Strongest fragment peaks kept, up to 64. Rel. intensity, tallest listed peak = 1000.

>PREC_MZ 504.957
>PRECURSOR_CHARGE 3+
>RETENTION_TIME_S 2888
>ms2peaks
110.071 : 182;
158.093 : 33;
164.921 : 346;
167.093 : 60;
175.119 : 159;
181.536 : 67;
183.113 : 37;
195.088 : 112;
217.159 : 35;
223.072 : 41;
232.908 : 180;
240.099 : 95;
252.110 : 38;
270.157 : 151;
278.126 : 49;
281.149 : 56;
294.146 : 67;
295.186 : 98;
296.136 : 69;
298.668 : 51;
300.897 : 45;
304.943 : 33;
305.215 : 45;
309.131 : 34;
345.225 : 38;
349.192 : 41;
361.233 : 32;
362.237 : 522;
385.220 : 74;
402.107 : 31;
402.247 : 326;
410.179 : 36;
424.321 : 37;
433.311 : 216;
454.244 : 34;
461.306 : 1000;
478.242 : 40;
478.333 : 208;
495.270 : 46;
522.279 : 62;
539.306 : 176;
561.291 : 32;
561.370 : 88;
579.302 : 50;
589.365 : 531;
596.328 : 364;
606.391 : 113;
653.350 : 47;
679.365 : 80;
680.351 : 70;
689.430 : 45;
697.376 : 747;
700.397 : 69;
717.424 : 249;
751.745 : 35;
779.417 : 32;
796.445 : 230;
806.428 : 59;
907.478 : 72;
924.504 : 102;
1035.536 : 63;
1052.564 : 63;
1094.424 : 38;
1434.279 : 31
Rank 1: [+304.2071]-GVQQVTGHGGLR, probability 99%
Theoretical neutral mass: 1511.8493 Da; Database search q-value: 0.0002; Protein match: NADH dehydrogenase [ubiquinone] 1 alpha subcomplex subunit 12 (Ndufa12, Q7TMF3); Protein positions: 10-21; Organism: Mus musculus; Measured neutral mass: 1511.849 Da; Stretches of unproven order: G10-L11
Marked peaks: 175.12: y(1) +R, 345.23: y(3) +GL, 402.25: y(4) +G, 539.31: y(5) +H, 270.16: y(5)^2+, 596.33: y(6) +G, 298.67: y(6)^2+, 697.38: y(7) +T, 349.19: y(7)^2+, 796.45: y(8) +V, 924.50: y(9) +Q, 1052.56: y(10) +Q, 362.24: b(1) +[+304.2071]-G, 461.31: b(2) +V, 589.37: b(3) +Q, 717.42: b(4) +Q, 158.09: y(1)-NH3, 385.22: y(4)-NH3, 522.28: y(5)-NH3, 579.30: y(6)-NH3, 679.37: y(7)-H2O, 680.35: y(7)-NH3, 779.42: y(8)-NH3, 907.48: y(9)-NH3, 454.24: y(9)-NH3^2+, 1035.54: y(10)-NH3, 700.40: b(4)-NH3, 433.31: a(2), 561.37: a(3), 689.43: a(4), 167.09: GH-CO internal, 195.09: GH internal, 252.11: GHG internal, 278.13: TGH-H2O internal, 296.14: TGH internal, 309.13: GHGG internal, 110.07: immonium H, 305.22: tag ion

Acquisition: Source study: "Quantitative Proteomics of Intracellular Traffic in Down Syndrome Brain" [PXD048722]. Species: Mus musculus. Recorded for this sample: strain: Ts65Dn x B6C3F1 offspring; material: cerebral cortex synaptic fraction; extract: Triton-insoluble synaptic fraction. Protein cleavage by trypsin. Spectra were acquired on Orbitrap Fusion.